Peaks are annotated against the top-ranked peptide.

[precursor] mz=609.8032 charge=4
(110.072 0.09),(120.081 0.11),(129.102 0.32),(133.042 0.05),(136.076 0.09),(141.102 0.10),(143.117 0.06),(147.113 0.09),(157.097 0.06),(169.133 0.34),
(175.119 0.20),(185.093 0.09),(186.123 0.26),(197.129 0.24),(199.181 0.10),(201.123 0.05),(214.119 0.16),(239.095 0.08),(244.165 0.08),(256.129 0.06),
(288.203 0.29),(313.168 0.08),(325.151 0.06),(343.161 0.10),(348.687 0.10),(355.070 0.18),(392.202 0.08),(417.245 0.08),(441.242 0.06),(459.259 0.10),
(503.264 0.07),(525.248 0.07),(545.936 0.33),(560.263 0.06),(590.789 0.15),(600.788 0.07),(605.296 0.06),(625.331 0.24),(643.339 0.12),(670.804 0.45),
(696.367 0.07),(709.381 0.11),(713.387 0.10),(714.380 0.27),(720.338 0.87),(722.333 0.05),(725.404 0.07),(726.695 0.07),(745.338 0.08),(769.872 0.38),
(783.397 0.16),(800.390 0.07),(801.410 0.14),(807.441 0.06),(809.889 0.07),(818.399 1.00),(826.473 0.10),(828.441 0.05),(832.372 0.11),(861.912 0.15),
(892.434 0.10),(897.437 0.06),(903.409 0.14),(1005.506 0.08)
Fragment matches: 133.042 -> C(cam) immonium | 136.076 -> Y immonium | 157.097 -> internal SP-CO | 169.133 -> internal PV-CO | 175.119 -> y(1) | 185.093 -> internal SP | 186.123 -> b(1) | 197.129 -> internal PV | 256.129 -> b(2)-NH3 | 288.203 -> y(2) | 313.168 -> b(6)-H2O(2+) | 343.161 -> internal SPSA | 348.687 -> b(7)-H2O(2+) | 392.202 -> b(8)-H2O(2+) | 417.245 -> y(3) | 441.242 -> b(4)-H2O | 459.259 -> b(4) | 545.936 -> y(13)(3+) | 590.789 -> y(9)(2+) | 605.296 -> precursor-H2O(4+) | 625.331 -> b(6)-H2O | 643.339 -> b(6) | 670.804 -> y(10)(2+) | 696.367 -> b(7)-H2O | 714.380 -> b(7) | 720.338 -> y(11)(2+) | 769.872 -> y(12)(2+) | 783.397 -> b(8)-H2O | 801.410 -> b(8) | 809.889 -> y(13)-NH3(2+) | 818.399 -> y(13)(2+) | 861.912 -> y(14)(2+) | 897.437 -> y(15)(2+)
Proposed sequence: (+57.02)-KSVSPSASPVVC(+57.02)YQSNRDELR
Posterior probability: 65%
Runners-up: K(+57.02)SVSPSASPVVC(+57.02)YQSNRDELR (confidence 15%); another sequence or form (confidence 20%)
Protein: Follistatin-related protein 1 (FSTL1, Q12841); Location: 102-122; Neutral mass: 2435.184 Da

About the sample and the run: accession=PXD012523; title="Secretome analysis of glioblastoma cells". Sample source (organism): Homo sapiens. The study asks which proteins glioblastoma cells secrete under hypoxia in a PERK-dependent way. Conditioned serum-free media from LN308 cells were collected after 72 h under hypoxia or normoxia, with or without the PERK inhibitor GSK2606414, and analysed by label-free shotgun proteomics. Sample conditions: strain: LN308 glioblastoma cell line; material: conditioned medium (secretome); medium: serum-free DMEM; extract: ethanol-precipitated proteins, tryptic digest. Digestion enzyme: trypsin. Fragmentation by HCD; spectra measured on Q Exactive.